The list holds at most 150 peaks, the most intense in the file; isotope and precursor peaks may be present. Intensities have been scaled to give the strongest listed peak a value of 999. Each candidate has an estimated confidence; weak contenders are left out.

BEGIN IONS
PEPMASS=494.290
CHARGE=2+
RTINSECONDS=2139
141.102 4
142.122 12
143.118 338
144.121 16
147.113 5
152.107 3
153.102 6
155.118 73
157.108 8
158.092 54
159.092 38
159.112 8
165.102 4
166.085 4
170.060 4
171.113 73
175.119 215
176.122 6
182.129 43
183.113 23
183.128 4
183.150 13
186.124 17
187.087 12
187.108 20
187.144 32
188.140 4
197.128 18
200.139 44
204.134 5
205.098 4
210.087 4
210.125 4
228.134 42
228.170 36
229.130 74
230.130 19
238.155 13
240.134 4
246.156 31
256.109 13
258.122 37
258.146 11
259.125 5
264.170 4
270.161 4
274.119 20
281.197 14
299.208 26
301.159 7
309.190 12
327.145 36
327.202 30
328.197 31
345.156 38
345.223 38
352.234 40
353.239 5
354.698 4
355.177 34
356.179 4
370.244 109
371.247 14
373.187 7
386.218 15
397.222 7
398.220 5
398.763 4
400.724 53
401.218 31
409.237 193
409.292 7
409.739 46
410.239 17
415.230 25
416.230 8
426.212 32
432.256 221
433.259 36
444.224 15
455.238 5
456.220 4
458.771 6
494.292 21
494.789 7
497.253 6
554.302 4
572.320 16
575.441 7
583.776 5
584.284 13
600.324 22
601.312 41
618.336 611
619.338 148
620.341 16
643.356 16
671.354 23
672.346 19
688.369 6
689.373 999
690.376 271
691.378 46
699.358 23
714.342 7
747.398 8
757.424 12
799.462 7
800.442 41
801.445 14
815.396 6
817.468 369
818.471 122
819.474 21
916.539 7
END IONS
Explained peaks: 175.119 -> y1, 246.156 -> y2, 345.223 -> y3, 432.256 -> y4, 618.336 -> y5, 689.373 -> y6, 817.468 -> y7, 409.237 -> y7++, 916.539 -> y8, 458.771 -> y8++, 171.113 -> b2, 299.208 -> b3, 370.244 -> b4, 643.356 -> b6, 157.108 -> y1-H2O, 158.092 -> y1-NH3, 229.130 -> y2-NH3, 328.197 -> y3-NH3, 415.230 -> y4-NH3, 600.324 -> y5-H2O, 601.312 -> y5-NH3, 301.159 -> y5-NH3++, 672.346 -> y6-NH3, 799.462 -> y7-H2O, 800.442 -> y7-NH3, 400.724 -> y7-NH3++, 153.102 -> b2-H2O, 281.197 -> b3-H2O, 352.234 -> b4-H2O, 143.118 -> a2, 494.292 -> precursor++, 159.112 -> int SV-CO, 187.108 -> int SV, 200.139 -> int KA, 228.170 -> int VK, 230.130 -> int AW-CO, 240.134 -> int SVA-H2O, 256.109 -> int WS-H2O, 258.122 -> int AW, 258.146 -> int SVA, 274.119 -> int WS, 327.145 -> int AWS-H2O, 345.156 -> int AWS, 355.177 -> int WSV-H2O, 373.187 -> int WSV, 386.218 -> int KAW, 444.224 -> int AWSV, 159.092 -> immonium W, 144.121 -> a2 M+1, 176.122 -> y1 M+1, 259.125 -> int AW M+1, 353.239 -> b4-H2O M+1, 356.179 -> int WSV-H2O M+1, 371.247 -> b4 M+1, 409.739 -> y7++ M+1, 410.239 -> y7++ M+2, 416.230 -> y4-NH3 M+1, 433.259 -> y4 M+1, 619.338 -> y5 M+1, 620.341 -> y5 M+2, 690.376 -> y6 M+1, 691.378 -> y6 M+2, 801.445 -> y7-NH3 M+1, 818.471 -> y7 M+1, 819.474 -> y7 M+2
Interpretation: AVKAWSVAR
How sure: confident, 99%
Modified residues: none | Molecular formula: C45H74N14O11 | Intensity explained: 88% | Backbone bonds with an ion: 8 of 8 | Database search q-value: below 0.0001 | Species: Equus caballus

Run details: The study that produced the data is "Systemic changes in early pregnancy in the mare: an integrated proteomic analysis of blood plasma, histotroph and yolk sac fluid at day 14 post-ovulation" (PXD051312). The sample material stems from Equus caballus. enzyme=trypsin. Peptide fragmentation: HCD.